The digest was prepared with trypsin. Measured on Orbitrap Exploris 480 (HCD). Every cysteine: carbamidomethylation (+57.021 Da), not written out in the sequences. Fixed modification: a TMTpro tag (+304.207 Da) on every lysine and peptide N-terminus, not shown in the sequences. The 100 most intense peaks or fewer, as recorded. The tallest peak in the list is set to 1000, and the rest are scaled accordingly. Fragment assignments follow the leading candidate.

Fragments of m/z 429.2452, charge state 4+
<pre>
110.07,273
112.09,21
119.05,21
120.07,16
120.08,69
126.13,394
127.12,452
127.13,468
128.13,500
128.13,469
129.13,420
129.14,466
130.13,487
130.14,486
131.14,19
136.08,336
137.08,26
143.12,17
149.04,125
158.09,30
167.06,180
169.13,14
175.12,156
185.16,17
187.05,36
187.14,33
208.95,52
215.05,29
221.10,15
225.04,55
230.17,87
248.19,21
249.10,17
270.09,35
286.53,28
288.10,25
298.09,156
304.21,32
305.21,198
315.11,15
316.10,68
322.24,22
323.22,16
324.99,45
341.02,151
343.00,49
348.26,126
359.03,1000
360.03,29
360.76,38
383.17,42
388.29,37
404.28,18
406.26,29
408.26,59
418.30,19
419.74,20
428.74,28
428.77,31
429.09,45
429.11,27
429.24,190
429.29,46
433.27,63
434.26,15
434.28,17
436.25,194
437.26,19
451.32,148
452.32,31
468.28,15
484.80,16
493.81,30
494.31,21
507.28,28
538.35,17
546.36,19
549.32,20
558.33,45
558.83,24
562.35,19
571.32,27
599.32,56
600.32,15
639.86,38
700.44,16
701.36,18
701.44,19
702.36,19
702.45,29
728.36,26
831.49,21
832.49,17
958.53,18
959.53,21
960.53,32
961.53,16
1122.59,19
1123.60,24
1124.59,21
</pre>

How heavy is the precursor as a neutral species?
Evaluating 4 × (m/z − 1.00728) gives 1712.952 Da.

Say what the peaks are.
110.07 is Imm-H | 112.09 is Imm-R-NH3 | 126.13 is reporter ion | 127.12 is reporter ion | 127.13 is reporter ion | 128.13 is reporter ion | 128.13 is reporter ion | 129.13 is reporter ion | 129.14 is reporter ion | 130.13 is reporter ion | 130.14 is reporter ion | 131.14 is reporter ion | 136.08 is Imm-Y | 137.08 is Imm-Y M+1 | 158.09 is y1-NH3 | 175.12 is y1 | 286.53 is y4+++ | 304.21 is y2++ | 305.21 is whole tag | 360.76 is y3++ | 408.26 is a1 | 429.24 is precursor++++ | 436.25 is b1 | 437.26 is b1 M+1 | 484.80 is y5-H2O++ | 493.81 is y5++ | 494.31 is y5++ M+1 | 549.32 is y6-H2O++ | 558.33 is y6++ | 558.83 is y6++ M+1 | 571.32 is a2 | 599.32 is b2 | 600.32 is b2 M+1 | 639.86 is y7++ | 728.36 is b3

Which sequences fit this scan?
MYEEHLKR (almost certain)